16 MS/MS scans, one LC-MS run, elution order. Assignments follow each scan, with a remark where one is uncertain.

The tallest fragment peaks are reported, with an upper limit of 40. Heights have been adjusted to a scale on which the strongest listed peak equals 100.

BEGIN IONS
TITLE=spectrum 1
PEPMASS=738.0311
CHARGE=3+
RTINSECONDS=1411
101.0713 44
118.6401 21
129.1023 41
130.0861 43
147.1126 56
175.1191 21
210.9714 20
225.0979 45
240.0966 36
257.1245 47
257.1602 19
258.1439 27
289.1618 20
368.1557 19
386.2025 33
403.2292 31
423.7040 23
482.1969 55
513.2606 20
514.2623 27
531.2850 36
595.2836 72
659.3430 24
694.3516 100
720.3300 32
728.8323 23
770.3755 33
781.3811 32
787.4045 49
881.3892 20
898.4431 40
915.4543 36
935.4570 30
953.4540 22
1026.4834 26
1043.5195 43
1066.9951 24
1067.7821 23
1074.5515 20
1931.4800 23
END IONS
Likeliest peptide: SHQEIVSTASQQQQQQQQK as its M+1 isotope
Certainty: 0.99
Assigned peaks: immonium Q at 101.0713, y1-18 at 129.1023, y1-17 at 130.0861, y1 at 147.1126, b2 at 225.0979, internal-QQ at 257.1245, y2-18 at 257.1602, y2-17 at 258.1439, y3-17 at 386.2025, y3 at 403.2292, b4 at 482.1969, y4-17 at 514.2623, y4 at 531.2850, b5 at 595.2836, y5 at 659.3430, b6 at 694.3516, y6-17 at 770.3755, b7 at 781.3811, y6 at 787.4045, y7-17 at 898.4431, y7 at 915.4543, b9-18 at 935.4570, b9 at 953.4540, y8-17 at 1026.4834, y8 at 1043.5195

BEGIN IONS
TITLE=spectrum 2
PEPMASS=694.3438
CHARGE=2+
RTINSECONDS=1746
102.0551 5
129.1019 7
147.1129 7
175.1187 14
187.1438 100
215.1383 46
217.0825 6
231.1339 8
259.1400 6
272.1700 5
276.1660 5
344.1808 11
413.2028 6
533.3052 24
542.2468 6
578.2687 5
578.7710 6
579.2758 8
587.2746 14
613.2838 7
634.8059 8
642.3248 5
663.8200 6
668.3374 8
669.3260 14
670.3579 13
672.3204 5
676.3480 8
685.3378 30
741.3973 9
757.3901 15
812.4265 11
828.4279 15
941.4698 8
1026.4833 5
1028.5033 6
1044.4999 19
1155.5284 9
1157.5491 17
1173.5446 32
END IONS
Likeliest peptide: unassigned

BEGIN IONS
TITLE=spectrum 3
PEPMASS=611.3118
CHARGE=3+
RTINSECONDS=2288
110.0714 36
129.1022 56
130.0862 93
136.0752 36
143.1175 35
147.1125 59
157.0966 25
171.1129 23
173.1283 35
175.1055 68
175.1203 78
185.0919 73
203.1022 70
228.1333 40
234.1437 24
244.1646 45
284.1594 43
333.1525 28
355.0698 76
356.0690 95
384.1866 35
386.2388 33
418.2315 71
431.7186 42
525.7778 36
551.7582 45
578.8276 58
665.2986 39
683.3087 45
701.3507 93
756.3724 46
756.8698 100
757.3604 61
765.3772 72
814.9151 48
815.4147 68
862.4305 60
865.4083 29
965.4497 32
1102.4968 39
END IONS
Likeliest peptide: TTVQSVIHTNSSSAPSSK as its M+1 isotope
Certainty: 0.90
Assigned peaks: immonium H at 110.0714, y1-18 at 129.1022, y1-17 at 130.0862, y1 at 147.1125, a2 at 175.1055, b2-18 at 185.0919, b2 at 203.1022, internal-VQ at 228.1333, y2 at 234.1437, b3-18 at 284.1594, y4 at 418.2315, y11^2 at 551.7582, y14^2 at 701.3507, y15-18^2 at 756.3724, y15-17^2 at 756.8698, y15^2 at 765.3772, y16^2 at 814.9151, y16^2 iso1 at 815.4147, y10 at 965.4497

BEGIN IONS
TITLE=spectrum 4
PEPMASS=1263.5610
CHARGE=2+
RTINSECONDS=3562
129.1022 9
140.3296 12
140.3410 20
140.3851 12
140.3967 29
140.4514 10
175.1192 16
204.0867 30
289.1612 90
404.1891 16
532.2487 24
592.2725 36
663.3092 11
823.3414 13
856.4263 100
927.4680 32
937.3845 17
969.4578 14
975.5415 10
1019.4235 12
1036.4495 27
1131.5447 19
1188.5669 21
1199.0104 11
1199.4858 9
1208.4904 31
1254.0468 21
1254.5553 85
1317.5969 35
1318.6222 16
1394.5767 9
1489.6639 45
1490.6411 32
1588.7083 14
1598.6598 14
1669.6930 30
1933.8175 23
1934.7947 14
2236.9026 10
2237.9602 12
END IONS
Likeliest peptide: KYGQDAC[+57.0215]NVGDEGGFAPNIQDNR as its M+1 isotope
Certainty: 0.99
Assigned peaks: y1 at 175.1192, y2 at 289.1612, y3 at 404.1891, y4 at 532.2487, b5 at 592.2725, b6 at 663.3092, b7 at 823.3414, y7 at 856.4263, y8 at 927.4680, b8 at 937.3845, b9-17 at 1019.4235, b9 at 1036.4495, y10 at 1131.5447, y11 at 1188.5669, y22^2 at 1199.0104, b11 at 1208.4904, prec-18^2 at 1254.0468, prec-17^2 at 1254.5553, b13 at 1394.5767, y14 at 1489.6639, b15 at 1598.6598, b16 at 1669.6930, y18 at 1933.8175

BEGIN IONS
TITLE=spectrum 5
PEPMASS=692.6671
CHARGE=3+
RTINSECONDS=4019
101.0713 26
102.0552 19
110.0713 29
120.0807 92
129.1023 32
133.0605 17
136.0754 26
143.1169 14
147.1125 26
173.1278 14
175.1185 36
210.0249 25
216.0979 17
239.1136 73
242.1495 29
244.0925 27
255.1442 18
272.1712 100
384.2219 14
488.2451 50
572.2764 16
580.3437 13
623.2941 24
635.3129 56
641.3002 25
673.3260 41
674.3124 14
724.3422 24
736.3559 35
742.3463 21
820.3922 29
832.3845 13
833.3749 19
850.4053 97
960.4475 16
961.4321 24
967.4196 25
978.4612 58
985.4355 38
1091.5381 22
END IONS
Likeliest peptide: HTPGTFTN[+0.9840]QLQNTFSEPR
Certainty: 0.55
Other candidates: HTPGTFTNQ[+0.9840]LQNTFSEPR (0.40)
Same sequence; the site is what is uncertain.
Assigned peaks, assuming the first: immonium Q at 101.0713, immonium E at 102.0552, immonium H at 110.0713, immonium F at 120.0807, y1 at 175.1185, internal-NT at 216.0979, b2 at 239.1136, internal-QL at 242.1495, internal-N[+0.9840]Q at 244.0925, y2-17 at 255.1442, y2 at 272.1712, y4 at 488.2451, b6-18 at 623.2941, y5 at 635.3129, b6 at 641.3002, b7-18 at 724.3422, y6 at 736.3559, b7 at 742.3463, y7-18 at 832.3845, y7-17 at 833.3749, y7 at 850.4053, y8-18 at 960.4475, y8-17 at 961.4321, b9-18 at 967.4196, y8 at 978.4612, b9 at 985.4355, y9 at 1091.5381

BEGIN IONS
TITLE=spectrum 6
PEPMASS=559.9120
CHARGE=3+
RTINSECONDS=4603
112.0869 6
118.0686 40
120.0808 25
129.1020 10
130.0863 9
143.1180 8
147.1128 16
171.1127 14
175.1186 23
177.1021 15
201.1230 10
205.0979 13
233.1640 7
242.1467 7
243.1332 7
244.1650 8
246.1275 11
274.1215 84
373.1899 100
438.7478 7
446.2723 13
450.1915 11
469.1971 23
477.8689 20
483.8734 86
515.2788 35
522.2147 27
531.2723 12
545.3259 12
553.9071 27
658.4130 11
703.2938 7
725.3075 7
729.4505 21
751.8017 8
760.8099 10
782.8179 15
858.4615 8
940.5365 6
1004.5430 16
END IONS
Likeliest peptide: LDTGNFSWGSEAVTR plus a calcium ion in place of two protons (+37.947 Da), site not determined
Certainty: 0.40
Other candidates: IQSQDEDGEDDGKNK (0.30)
The fragments do not clearly separate these candidates.
Assigned peaks, assuming the first: immonium R-17 at 112.0869, immonium F at 120.0808, y1 at 175.1186, a2 at 201.1230, y4 at 446.2723, y12^3 at 450.1915, y13^3 at 483.8734, y14^3 at 522.2147, prec-18^3 at 553.9071, y13^2 at 725.3075, y14^2 at 782.8179

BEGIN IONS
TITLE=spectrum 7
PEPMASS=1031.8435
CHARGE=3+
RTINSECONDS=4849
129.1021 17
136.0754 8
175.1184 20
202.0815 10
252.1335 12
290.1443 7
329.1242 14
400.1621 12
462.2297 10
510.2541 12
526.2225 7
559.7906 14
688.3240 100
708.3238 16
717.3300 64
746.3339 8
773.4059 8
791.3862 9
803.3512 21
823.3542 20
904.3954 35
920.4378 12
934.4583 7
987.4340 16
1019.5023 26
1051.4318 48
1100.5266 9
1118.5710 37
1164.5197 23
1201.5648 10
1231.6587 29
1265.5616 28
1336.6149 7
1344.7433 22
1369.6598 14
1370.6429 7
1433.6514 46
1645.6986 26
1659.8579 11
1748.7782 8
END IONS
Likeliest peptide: ALKEEGYEVVLINSNPATIM[+15.9949]TDPETADR as its M+1 isotope
Certainty: 0.99
Assigned peaks: immonium Y at 136.0754, y1 at 175.1184, internal-NS at 202.0815, y2 at 290.1443, y4 at 462.2297, b9^2 at 510.2541, y9^2 at 526.2225, b10^2 at 559.7906, y6 at 688.3240, y13-18^2 at 708.3238, y13^2 at 717.3300, b14^2 at 773.4059, b7 at 791.3862, y7 at 803.3512, y8 at 904.3954, b8 at 920.4378, y9-64 at 987.4340, b9 at 1019.5023, y9 at 1051.4318, y10-64 at 1100.5266, b10 at 1118.5710, y10 at 1164.5197, y11-64 at 1201.5648, b11 at 1231.6587, y11 at 1265.5616, y12 at 1336.6149, b12 at 1344.7433, y13-64 at 1369.6598, y13 at 1433.6514, b15 at 1659.8579, y16 at 1748.7782

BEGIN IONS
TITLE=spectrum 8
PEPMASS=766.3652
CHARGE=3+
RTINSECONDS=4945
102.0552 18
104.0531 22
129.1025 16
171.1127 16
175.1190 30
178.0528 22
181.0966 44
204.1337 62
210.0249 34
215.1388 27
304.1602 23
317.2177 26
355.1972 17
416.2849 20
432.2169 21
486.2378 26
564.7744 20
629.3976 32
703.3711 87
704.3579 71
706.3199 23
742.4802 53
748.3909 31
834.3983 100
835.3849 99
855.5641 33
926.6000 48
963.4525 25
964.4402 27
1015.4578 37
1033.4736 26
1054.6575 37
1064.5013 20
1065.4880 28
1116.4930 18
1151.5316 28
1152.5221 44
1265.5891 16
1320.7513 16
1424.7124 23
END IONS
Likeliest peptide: MPSAVGYQ[+0.9840]PTLSTEMGTLQER
Certainty: 0.60
Other candidates: MPSAVGYQPTLSTEMGTLQ[+0.9840]ER (0.05)
Same sequence; the site is what is uncertain.
Assigned peaks, assuming the first: immonium E at 102.0552, immonium M at 104.0531, y1 at 175.1190, y2 at 304.1602, internal-PSAV at 355.1972, y3 at 432.2169, b5 at 486.2378, y6 at 703.3711, b7 at 706.3199, y8 at 963.4525, b10-18 at 1015.4578, y9 at 1064.5013, y10 at 1151.5316

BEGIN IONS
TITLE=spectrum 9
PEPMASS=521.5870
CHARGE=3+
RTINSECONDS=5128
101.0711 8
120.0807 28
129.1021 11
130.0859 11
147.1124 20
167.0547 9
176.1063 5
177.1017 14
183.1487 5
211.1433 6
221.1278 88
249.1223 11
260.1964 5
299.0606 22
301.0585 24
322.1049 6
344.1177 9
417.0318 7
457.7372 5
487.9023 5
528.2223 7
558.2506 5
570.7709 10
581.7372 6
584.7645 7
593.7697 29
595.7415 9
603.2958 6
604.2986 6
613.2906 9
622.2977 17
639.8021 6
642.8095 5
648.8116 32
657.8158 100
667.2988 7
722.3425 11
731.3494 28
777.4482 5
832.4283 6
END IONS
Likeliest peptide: TFAAEEVSSMVLIK plus a calcium ion in place of two protons (+37.947 Da), site not determined
Certainty: 0.40
Assigned peaks: immonium F at 120.0807, y1-18 at 129.1021, y1-17 at 130.0859, y1 at 147.1124, a2 at 221.1278, b2 at 249.1223, y2 at 260.1964, y13^3 at 487.9023, y11-18^2 at 613.2906, y11^2 at 622.2977, y12-18^2 at 648.8116, y12^2 at 657.8158, y13-18^2 at 722.3425, y13^2 at 731.3494, y7 at 777.4482

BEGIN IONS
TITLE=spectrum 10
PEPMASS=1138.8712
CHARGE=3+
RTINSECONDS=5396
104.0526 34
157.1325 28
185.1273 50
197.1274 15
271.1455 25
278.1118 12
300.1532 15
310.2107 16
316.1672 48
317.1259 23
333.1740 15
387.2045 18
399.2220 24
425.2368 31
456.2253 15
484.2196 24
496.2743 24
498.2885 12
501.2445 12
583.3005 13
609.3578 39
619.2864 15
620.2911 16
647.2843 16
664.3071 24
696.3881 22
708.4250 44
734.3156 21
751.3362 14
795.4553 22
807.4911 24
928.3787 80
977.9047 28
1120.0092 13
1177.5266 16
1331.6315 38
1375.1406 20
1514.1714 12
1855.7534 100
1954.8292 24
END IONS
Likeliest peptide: ALMANYSPVIDALVVPSEDYHQSEYTADADK as its M+2 isotope
Certainty: 0.90
Assigned peaks: immonium M at 104.0526, a2 at 157.1325, b2 at 185.1273, internal-PV at 197.1274, internal-NY at 278.1118, internal-IDA at 300.1532, internal-PVI at 310.2107, b3 at 316.1672, internal-MAN at 317.1259, y3 at 333.1740, b4 at 387.2045, internal-VIDA at 399.2220, internal-PVID at 425.2368, b5-17 at 484.2196, internal-PVIDA at 496.2743, b5 at 501.2445, internal-PVIDAL at 609.3578, y6 at 620.2911, b6-17 at 647.2843, b6 at 664.3071, b7-17 at 734.3156, b7 at 751.3362, y16^2 at 928.3787, y17^2 at 977.9047, y24^2 at 1331.6315, y25^2 at 1375.1406, y16 at 1855.7534, y17 at 1954.8292

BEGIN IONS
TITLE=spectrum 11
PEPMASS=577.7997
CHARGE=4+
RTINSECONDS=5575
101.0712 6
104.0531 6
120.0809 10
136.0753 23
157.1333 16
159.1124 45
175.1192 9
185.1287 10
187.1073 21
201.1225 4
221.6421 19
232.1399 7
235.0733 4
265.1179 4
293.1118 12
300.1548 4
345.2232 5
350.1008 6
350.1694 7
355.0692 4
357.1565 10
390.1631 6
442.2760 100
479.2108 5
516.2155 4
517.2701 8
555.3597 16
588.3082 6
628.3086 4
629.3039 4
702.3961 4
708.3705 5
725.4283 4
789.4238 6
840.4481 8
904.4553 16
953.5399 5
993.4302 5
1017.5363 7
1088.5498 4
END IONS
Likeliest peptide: SVYEPMQTGLIAIDSM[+15.9949]IPIGR as its M+1 isotope
Certainty: 0.99
Assigned peaks: immonium Q at 101.0712, immonium M at 104.0531, immonium Y at 136.0753, internal-IA-28 at 157.1333, a2 at 159.1124, y1 at 175.1192, internal-IA at 185.1287, b2 at 187.1073, y4^2 at 221.6421, y2 at 232.1399, internal-SM[+15.9949] at 235.0733, internal-YE-28 at 265.1179, internal-YE at 293.1118, internal-AID at 300.1548, y3 at 345.2232, internal-DSM[+15.9949] at 350.1008, b3 at 350.1694, internal-PMQ at 357.1565, internal-YEP at 390.1631, y4 at 442.2760, b4 at 479.2108, y5 at 555.3597, internal-PMQTGL at 628.3086, y6 at 702.3961, y7-64 at 725.4283, y7 at 789.4238, y8 at 904.4553, y9-64 at 953.5399, b9 at 993.4302, y9 at 1017.5363

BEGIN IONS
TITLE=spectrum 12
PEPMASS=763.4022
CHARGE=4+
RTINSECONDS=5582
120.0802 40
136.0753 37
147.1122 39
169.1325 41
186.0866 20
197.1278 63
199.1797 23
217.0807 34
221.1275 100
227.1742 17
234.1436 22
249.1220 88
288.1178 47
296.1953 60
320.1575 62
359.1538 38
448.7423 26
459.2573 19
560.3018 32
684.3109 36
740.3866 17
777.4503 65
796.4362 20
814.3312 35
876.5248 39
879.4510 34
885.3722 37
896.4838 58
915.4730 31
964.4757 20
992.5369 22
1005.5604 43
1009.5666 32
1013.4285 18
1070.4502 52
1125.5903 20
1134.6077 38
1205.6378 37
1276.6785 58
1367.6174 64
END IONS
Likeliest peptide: LLINNAQELLPVVYTPTVGQAC[+57.0215]QEYSK as its M+2 isotope
Certainty: 0.90
Assigned peaks: immonium Y at 136.0753, y1 at 147.1122, a2 at 199.1797, b2 at 227.1742, y2 at 234.1436, internal-PVV at 296.1953, internal-PVVY at 459.2573, internal-PVVYT at 560.3018, y12^2 at 684.3109, y6 at 814.3312, b8-17 at 879.4510, y7 at 885.3722, b8 at 896.4838, b9-17 at 992.5369, b9 at 1009.5666, y8 at 1013.4285, y9 at 1070.4502, y12 at 1367.6174

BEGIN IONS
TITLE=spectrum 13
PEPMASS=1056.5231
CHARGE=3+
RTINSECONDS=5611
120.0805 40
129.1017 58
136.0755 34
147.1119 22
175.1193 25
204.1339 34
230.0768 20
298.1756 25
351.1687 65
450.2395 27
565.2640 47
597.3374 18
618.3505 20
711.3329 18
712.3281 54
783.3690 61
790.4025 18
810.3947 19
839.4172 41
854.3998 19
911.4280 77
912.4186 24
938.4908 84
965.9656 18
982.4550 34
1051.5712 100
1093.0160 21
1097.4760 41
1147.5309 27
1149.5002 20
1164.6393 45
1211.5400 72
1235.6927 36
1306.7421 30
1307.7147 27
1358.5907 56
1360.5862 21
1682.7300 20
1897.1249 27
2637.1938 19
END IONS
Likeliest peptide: KPAEDGQLVILAAGDESLFNDAGAAFDVM[+15.9949]GK as its M+2 isotope
Certainty: 0.99
Assigned peaks: immonium F at 120.0805, y1-18 at 129.1017, y1 at 147.1119, y2 at 204.1339, internal-ND at 230.0768, y3 at 351.1687, y4 at 450.2395, y5 at 565.2640, b12^2 at 618.3505, y6 at 712.3281, y7 at 783.3690, y8-64 at 790.4025, b8 at 839.4172, y8 at 854.3998, y9 at 911.4280, b9 at 938.4908, y10 at 982.4550, b10 at 1051.5712, y11 at 1097.4760, y12-64 at 1147.5309, b11 at 1164.6393, y12 at 1211.5400, b12 at 1235.6927, b13 at 1306.7421, y13 at 1358.5907

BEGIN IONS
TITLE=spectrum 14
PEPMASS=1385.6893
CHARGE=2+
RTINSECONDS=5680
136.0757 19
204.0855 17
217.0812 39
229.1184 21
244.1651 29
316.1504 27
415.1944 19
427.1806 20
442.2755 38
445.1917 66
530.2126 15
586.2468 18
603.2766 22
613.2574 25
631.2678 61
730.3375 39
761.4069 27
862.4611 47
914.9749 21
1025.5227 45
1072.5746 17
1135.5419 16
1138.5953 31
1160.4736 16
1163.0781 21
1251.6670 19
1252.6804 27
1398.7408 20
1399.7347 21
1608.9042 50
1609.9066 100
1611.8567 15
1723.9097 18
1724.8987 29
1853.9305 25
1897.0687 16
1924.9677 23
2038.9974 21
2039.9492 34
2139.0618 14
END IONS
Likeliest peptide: SEVEWVDAEDPLFLLYTSGSTGKPK as its M+2 isotope
Certainty: 0.99
Assigned peaks: immonium Y at 136.0757, b2 at 217.0812, internal-EV at 229.1184, y2 at 244.1651, b3 at 316.1504, internal-VEW at 415.1944, b4-18 at 427.1806, b4 at 445.1917, a5 at 603.2766, b5-18 at 613.2574, b5 at 631.2678, b6 at 730.3375, y8 at 761.4069, y9 at 862.4611, y10 at 1025.5227, y11 at 1138.5953, b10 at 1160.4736, y13 at 1398.7408, y13 iso1 at 1399.7347, y15 at 1608.9042, y15 iso1 at 1609.9066, y16 at 1723.9097, y16 iso1 at 1724.8987, y19 at 2038.9974

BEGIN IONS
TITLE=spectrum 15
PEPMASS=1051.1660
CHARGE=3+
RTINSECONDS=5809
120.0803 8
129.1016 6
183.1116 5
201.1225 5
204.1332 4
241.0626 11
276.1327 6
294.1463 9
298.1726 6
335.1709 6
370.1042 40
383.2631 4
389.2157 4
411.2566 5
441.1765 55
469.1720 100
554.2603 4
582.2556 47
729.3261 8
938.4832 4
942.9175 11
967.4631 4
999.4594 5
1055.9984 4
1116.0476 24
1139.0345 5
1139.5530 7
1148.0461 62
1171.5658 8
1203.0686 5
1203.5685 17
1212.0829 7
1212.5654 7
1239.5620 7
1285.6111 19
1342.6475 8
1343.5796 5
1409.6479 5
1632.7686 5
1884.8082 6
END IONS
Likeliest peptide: C[+39.9949]PEVLFQPSLIGMEASGIHETTYNSIM[+15.9949]K
Certainty: 0.40
Assigned peaks: immonium F at 120.0803, y1-18 at 129.1016, internal-SL-18 at 183.1116, internal-SL at 201.1225, b2 at 241.0626, internal-FQ at 276.1327, y2 at 294.1463, internal-PSL at 298.1726, b3 at 370.1042, internal-LFQ at 389.2157, internal-PSLI at 411.2566, a4 at 441.1765, b4 at 469.1720, a5 at 554.2603, b5 at 582.2556, b6 at 729.3261, y17^2 at 942.9175, y18-64^2 at 967.4631, y18^2 at 999.4594, y19^2 at 1055.9984, y21-64^2 at 1116.0476, y21-18^2 at 1139.0345, y21^2 at 1148.0461, y22-18^2 at 1203.0686, y22-17^2 at 1203.5685, y22^2 at 1212.0829, y10 at 1239.5620, y23^2 at 1285.6111, y12 at 1409.6479, y15-64 at 1632.7686

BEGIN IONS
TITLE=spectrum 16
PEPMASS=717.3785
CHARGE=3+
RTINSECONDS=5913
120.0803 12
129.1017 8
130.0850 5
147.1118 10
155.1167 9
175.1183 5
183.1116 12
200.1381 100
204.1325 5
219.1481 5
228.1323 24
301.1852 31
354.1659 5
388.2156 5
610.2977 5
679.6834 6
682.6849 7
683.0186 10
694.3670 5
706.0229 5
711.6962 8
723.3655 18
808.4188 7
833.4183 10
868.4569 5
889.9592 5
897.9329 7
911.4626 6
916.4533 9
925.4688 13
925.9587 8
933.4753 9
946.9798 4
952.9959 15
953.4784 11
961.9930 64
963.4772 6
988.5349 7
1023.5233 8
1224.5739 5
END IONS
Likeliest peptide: NIGSITQVIGPVLDVAFSPGK + a calcium ion in place of two protons (+37.947 Da) (site open)
Certainty: 0.40
Assigned peaks: immonium F at 120.0803, y1-18 at 129.1017, y1-17 at 130.0850, y1 at 147.1118, a2 at 200.1381, y2 at 204.1325, b2 at 228.1323, y3 at 301.1852, y4 at 388.2156, prec-17^3 at 711.6962, y16^2 at 833.4183, y17^2 at 889.9592, y18^2 at 933.4753, y19-18^2 at 952.9959, y19-17^2 at 953.4784, y19^2 at 961.9930, y12 at 1224.5739

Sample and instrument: The sample was prepared from Marchantia polymorpha. Conditions of this sample: run type: fraction series; material: thallus with rhizoids; pooled conditions: Tak-1, Tak-2, Mpfer-1, Mpmri-1; extract: strong cation exchange fractionation; fraction: SCX fraction 7. Cleaved with trypsin. Run on Q Exactive Plus, fragmented with HCD.